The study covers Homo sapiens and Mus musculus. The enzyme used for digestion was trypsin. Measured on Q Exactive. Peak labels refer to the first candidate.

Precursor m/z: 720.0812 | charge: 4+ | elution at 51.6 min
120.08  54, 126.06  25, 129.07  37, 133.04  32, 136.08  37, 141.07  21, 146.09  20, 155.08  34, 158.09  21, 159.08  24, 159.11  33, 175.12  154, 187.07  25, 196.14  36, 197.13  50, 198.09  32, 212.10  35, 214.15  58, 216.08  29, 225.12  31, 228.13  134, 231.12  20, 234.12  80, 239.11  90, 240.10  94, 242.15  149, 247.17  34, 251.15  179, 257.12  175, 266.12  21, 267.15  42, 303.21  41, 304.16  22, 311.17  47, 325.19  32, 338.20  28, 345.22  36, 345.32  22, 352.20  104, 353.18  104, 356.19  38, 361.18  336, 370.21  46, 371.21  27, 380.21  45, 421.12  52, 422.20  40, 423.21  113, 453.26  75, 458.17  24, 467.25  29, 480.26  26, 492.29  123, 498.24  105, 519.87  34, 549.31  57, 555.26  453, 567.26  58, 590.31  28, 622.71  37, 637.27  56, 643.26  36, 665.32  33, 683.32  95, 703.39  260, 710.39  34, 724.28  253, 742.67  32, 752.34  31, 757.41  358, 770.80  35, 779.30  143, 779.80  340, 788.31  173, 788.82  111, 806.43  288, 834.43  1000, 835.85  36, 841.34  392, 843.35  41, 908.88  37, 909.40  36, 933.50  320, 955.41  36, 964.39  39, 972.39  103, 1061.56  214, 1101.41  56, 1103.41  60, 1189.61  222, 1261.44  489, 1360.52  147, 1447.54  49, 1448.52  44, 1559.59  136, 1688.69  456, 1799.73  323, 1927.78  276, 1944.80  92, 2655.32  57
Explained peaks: 175.12 y(1) +R, 304.16 y(2) +E, 361.18 y(3) +G, 498.24 y(4) +H, 555.26 y(5) +G, 683.32 y(6) +Q, 843.35 y(7) +C(+57.02), 1101.41 y(9) +M(+15.99)E(-18.01), 1261.44 y(10) +C(+57.02), 1360.52 y(11) +V, 1447.54 y(12) +S, 724.28 y(12)++, 788.31 y(13)++ +Q, 1688.69 y(14) +I, 908.88 y(15)++ +Q, 1944.80 y(16) +Q, 251.15 b(2) +IH, 492.29 b(4) +QI, 549.31 b(5) +G, 703.39 b(7) +PG, 352.20 b(7)++, 834.43 b(8) +M, 933.50 b(9) +V, 467.25 b(9)++, 1061.56 b(10) +Q, 1189.61 b(11) +Q, 158.09 y(1)-NH3, 665.32 y(6)-H2O, 622.71 y(10)-NH3++, 779.30 y(13)-H2O++, 779.80 y(13)-NH3++, 835.85 y(14)-H2O++, 1799.73 y(15)-NH3, 1927.78 y(16)-NH3, 964.39 y(16)-NH3++, 806.43 a(8), 155.08 int. GP, 159.08 int. GE-CO, 187.07 int. GE, 212.10 int. GPG, 214.15 int. QI-CO, 228.13 int. VQ, 231.12 int. MV, 242.15 int. QI, 257.12 int. QQ, 266.12 int. HQ, 325.19 int. IGPG, 356.19 int. VQQ, 370.21 int. QQI, 133.04 C(cam) immonium
Possible peptides:
1. IHQIGPGMVQQIQSVC(+57.02)M(+15.99)E(-18.01)C(+57.02)QGHGER (prob. 85%)
PTMs: carbamidomethylation on C16, oxidation on M17, dehydration on E18 and carbamidomethylation on C19
Formula: C117H189N39O38S4
Theoretical neutral mass: 2876.2939 Da
Share of listed intensity explained: 72%
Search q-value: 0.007
Residues the ladder does not order: I1-H2, Q3-I4, P6-G7, M17-E18